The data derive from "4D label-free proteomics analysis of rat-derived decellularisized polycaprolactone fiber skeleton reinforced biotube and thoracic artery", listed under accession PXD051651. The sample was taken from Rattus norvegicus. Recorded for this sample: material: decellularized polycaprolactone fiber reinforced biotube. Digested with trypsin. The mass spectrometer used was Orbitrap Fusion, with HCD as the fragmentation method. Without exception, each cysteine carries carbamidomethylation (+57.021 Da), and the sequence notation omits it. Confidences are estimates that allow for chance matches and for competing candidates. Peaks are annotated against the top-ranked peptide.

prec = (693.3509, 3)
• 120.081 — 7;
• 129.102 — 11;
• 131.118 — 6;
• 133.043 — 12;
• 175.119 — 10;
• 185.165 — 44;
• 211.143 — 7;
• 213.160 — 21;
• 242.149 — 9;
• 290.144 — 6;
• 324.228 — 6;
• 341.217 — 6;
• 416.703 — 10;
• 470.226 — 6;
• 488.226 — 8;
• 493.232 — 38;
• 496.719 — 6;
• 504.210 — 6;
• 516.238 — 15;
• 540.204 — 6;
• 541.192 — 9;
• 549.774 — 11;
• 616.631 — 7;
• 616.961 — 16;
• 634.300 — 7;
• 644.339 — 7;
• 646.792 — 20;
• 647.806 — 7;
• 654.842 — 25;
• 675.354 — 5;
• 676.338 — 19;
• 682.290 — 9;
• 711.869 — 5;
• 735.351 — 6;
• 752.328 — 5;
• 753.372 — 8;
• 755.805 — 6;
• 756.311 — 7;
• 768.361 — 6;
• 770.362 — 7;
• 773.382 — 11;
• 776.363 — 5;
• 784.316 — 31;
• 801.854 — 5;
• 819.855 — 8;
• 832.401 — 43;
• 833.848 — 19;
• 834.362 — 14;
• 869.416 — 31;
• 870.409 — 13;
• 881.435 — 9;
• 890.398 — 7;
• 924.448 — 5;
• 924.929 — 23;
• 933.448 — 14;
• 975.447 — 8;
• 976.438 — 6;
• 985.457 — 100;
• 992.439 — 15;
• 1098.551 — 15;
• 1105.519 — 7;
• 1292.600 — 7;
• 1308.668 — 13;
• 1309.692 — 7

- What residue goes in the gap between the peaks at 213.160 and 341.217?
  Here the gap is 128.057, a match for glutamine (Q) with its residue mass of 128.059.

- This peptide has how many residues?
  Number of residues: 18.

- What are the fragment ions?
  y1 at 175.119, a2 at 185.165, PL internal at 211.143, b2 at 213.160, LQ internal at 242.149, y2 at 290.144, PLL internal at 324.228, b3 at 341.217, PDEK internal at 470.226, y8^2+ at 493.232, y4 at 516.238, y9^2+ at 549.774, y5 at 644.339, y11^2+ at 654.842, y12^2+ at 711.869, b7 at 770.362, y6 at 773.382, y14-NH3^2+ at 832.401, y15^2+ at 869.416, y16-H2O^2+ at 924.448, y16-NH3^2+ at 924.929, y16^2+ at 933.448, y8 at 985.457, y9 at 1098.551, y11 at 1308.668

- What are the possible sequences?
  VLQGEENPLLPDEKPEDR, very strong

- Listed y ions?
  y1, y2, y4, y5, y6, y8, y9, y11, y12, y15 and y16.

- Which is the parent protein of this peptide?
  NAD(P)(+)--arginine ADP-ribosyltransferase (Art3, A0A8I6A9H4), residues 365 to 382.